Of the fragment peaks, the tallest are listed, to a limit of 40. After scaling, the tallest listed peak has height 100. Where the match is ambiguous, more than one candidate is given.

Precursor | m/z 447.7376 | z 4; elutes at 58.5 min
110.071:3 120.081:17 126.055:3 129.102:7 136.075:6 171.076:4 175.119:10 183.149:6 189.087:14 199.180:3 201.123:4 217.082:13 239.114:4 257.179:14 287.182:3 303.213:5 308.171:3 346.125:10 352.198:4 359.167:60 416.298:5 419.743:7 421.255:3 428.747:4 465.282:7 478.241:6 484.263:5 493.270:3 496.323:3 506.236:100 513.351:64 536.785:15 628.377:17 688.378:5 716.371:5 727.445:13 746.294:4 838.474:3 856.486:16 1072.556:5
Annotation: 120.081 -> imm(F), 175.119 -> y_1, 189.087 -> internal-SE-CO, 201.123 -> internal-LS, 217.082 -> internal-SE, 257.179 -> y_4^2, 303.213 -> y_2, 346.125 -> internal-SEE, 359.167 -> b_3, 416.298 -> y_3, 419.743 -> y_7-H2O^2, 428.747 -> y_7^2, 478.241 -> a_4, 484.263 -> y_8-H2O^2, 493.270 -> y_8^2, 496.323 -> y_4-NH3, 506.236 -> b_4, 513.351 -> y_4, 536.785 -> y_9^2, 628.377 -> y_5, 688.378 -> a_6, 716.371 -> b_6, 727.445 -> y_6, 838.474 -> y_7-H2O, 856.486 -> y_7, 1072.556 -> y_9
Plausible peptides:
- RSDFPLSEEVDPIKR | very strong, 99%
Calculated monoisotopic mass: 1786.9214 Da
From protein: Uncharacterized protein (KIW84_031725, A0A9D4XRE4)
Position in protein: 91-105
Protein's organism: Pisum sativum
Measured neutral mass: 1786.921 Da

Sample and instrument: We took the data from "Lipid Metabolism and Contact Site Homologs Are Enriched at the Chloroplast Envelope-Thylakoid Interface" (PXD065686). organism=Lathyrus oleraceus. Experimental condition: material: chloroplast membrane fraction; extract: sucrose gradient membrane fraction, in-gel tryptic digest. For digestion, trypsin was used. Instrument = Orbitrap Eclipse.